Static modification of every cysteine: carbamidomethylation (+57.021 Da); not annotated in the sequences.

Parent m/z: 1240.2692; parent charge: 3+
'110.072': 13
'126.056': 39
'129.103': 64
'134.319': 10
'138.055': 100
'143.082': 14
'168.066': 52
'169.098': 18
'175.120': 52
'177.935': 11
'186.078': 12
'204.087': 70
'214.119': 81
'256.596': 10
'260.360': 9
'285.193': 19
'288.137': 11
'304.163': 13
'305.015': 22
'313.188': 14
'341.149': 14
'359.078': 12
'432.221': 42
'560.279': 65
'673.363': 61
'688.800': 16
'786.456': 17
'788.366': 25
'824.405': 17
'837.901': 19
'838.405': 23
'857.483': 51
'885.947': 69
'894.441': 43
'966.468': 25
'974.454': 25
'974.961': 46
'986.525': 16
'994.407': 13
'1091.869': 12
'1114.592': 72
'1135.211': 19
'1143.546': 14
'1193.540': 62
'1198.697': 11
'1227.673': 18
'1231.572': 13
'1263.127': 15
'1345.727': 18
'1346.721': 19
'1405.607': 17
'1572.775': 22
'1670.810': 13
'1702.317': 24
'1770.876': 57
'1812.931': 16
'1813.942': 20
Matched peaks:
* 1114.592 = y9+
* 885.947 = y15++
* 560.279 = y4+
* 1193.540 = b12+
* 673.363 = y5+
* 1770.876 = y15+
* 175.120 = y1+
* 857.483 = y7+
* 974.961 = b19++ iso1
* 894.441 = b18++
* 432.221 = y3+
* 788.366 = b16++
* 974.454 = b19++
* 1702.317 = y31-H2O++
* 838.405 = b17++ iso1
* 1572.775 = y13+
* 837.901 = b17++
* 1227.673 = y10+
* 169.098 = int AP
* 786.456 = y6+
* 1405.607 = b14+
* 986.525 = y8+
* 1263.127 = y22++
* 341.149 = int PDAG
* 110.072 = Imm-H
* 304.163 = y2+
Potential peptides:
* KAPDAGGCLHADPDLGVLCPTGCQLQEALLQQER with an M+1 precursor [0.90]
Elemental formula: C155H253N47O53S3
Monoisotopic mass: 3716.7709 Da
Share of listed intensity explained: 54%
Cleavages seen: 17 of 33

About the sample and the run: The sample was sourced from Homo sapiens. The study tests whether extracting human tissue proteins with Triton X-100/TBS buffer, enriching low-abundance proteins with ProteoMiner and fractionating peptides helps find 'missing proteins' not yet confirmed by mass spectrometry. Bladder, colon, kidney and liver tissues were each analysed as many peptide fractions. Candidates were then checked by PRM. Protease for the digest: trypsin. Fragmentation method: HCD.